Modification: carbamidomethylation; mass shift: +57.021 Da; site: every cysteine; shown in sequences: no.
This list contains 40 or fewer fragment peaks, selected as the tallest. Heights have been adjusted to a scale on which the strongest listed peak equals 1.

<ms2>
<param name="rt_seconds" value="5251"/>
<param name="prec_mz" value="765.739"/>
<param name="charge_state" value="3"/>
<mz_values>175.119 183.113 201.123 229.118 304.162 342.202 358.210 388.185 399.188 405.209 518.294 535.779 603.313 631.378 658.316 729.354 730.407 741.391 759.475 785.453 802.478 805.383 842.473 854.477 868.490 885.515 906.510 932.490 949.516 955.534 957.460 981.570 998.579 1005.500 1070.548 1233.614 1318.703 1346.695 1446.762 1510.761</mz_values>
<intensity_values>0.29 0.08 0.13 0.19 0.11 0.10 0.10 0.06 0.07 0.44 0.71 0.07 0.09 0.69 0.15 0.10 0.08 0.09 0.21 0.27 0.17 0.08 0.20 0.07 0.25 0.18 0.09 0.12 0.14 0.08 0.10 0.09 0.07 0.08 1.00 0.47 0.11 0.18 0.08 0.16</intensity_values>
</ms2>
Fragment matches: 175.119: y1, 201.123: a2, 229.118: b2, 304.162: y2, 342.202: b3, 388.185: y3-17, 405.209: y3, 518.294: y4, 535.779: b10^2, 631.378: y5, 741.391: b7, 785.453: y6-17, 802.478: y6, 854.477: b8, 885.515: y7-64, 932.490: y7-17, 949.516: y7, 1070.548: b10, 1233.614: b11, 1318.703: a12, 1346.695: b12
Interpretation: LDLAGRDLTDYLM(+15.99)K(+43.01)ILTER - probable
Modified residues: oxidation on M13 and carbamylation on K14
Elemental formula: C99H167N27O33S
Bonds covered: 13 of 18
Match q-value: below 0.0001
Precursor neutral mass: 2294.195 Da
Order taken from the database: L1-D2, A4-D7, T9-D10

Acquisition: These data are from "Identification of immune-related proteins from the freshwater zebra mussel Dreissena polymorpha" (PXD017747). The sample was obtained from Dreissena polymorpha. Peptides were generated by digestion with trypsin. The mass spectrometer was Q Exactive HF.